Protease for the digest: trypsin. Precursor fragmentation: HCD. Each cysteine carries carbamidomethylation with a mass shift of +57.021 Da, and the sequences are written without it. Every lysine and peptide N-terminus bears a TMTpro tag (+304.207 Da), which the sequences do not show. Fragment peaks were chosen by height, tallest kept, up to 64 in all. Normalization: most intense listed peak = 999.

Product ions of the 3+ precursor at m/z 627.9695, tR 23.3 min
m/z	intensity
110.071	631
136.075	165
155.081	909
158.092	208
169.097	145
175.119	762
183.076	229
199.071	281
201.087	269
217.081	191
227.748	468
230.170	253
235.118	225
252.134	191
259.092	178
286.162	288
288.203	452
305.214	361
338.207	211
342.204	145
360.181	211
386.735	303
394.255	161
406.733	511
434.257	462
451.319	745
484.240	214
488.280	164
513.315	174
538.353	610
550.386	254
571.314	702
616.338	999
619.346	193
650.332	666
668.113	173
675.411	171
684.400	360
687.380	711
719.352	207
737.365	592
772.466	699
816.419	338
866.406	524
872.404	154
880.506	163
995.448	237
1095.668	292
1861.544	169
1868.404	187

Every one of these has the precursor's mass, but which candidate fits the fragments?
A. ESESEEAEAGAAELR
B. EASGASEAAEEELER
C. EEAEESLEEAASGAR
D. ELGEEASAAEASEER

ESESEEAEAGAAELR, option A.

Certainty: secure, 99%
Interpreted peaks: y1 175.119; y2 288.203; y4 488.280; y6 616.338; y7 687.380; y8 816.419; b1 434.257; b3 650.332; b4 737.365; b5 866.406; b6 995.448; y1-NH3 158.092; b4-H2O 719.352; intact tag 305.214